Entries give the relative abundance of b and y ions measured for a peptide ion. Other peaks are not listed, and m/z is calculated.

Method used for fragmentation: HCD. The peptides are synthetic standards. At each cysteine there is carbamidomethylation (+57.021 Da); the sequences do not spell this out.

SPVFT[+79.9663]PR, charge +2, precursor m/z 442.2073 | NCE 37
175.119|41.0 "y1"
185.092|18.0 "b2"
272.172|100.0 "y2"
284.160|3.0 "b3"
398.691|1.0 "y6++"
600.254|9.0 "y4"
699.323|7.0 "y5"

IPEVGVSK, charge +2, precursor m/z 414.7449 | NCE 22
211.144|3.0 "b2"
234.145|1.0 "y2"
358.203|100.0 "y7++"
390.235|1.0 "y4"
489.303|2.0 "y5"
618.346|6.0 "y6"
715.398|19.0 "y7"

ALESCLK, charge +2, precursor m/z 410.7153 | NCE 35
147.113|27.0 "y1"
185.128|34.0 "b2"
260.197|36.0 "y2"
420.228|30.0 "y3"
507.260|60.0 "y4"
636.302|100.0 "y5"
749.386|10.0 "y6"

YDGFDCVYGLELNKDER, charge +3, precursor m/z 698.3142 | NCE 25
175.119|2.0 "y1"
279.098|41.0 "b2"
304.162|27.0 "y2"
336.119|15.0 "b3"
387.709|2.0 "y6++"
419.188|1.0 "y3"
452.230|2.0 "y7++"
483.187|3.0 "b4"
537.283|8.0 "y9++"
547.283|1.0 "y4"
598.214|4.0 "b5"
618.815|17.0 "y10++"
661.326|4.0 "y5"
668.349|10.0 "y11++"
748.364|26.0 "y12++"
774.410|3.0 "y6"
805.878|60.0 "y13++"
857.313|2.0 "b7"
879.412|14.0 "y14++"
895.391|4.0 "b15++"
903.453|4.0 "y7"
907.923|100.0 "y15++"
965.436|43.0 "y16++"
1073.559|5.0 "y9"
1236.622|5.0 "y10"